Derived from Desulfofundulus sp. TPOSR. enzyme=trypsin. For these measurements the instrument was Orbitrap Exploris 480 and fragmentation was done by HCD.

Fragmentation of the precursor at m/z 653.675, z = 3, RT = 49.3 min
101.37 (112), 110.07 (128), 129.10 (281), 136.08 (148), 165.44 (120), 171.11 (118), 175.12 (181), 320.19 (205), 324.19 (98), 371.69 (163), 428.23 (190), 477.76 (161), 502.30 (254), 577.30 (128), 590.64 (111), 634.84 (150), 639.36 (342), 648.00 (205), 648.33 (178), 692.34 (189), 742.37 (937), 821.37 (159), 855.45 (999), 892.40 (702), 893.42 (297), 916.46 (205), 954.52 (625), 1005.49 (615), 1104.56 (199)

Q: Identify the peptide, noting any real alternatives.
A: KGDYIDEAIVLCHDVLR
Est. probability: 0.99

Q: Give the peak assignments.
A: y7 855.45 | y6 742.37 | b8 892.40 | y8 954.52 | b9 1005.49 | y5 639.36 | y4 502.30 | y5^2 320.19 | precursor-NH3^3 648.00 | b10 1104.56 | y7^2 428.23 | y1 175.12 | y6^2 371.69 | y8^2 477.76 | b7 821.37 | imm(Y) 136.08 | imm(H) 110.07 | b5 577.30

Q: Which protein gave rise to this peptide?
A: sulfate adenylyltransferase (sat, A0A6N7IR22, Desulfofundulus thermobenzoicus), residues 237 to 253 (shared; other genes: 1).

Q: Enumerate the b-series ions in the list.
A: b5, b7, b8, b9 and b10.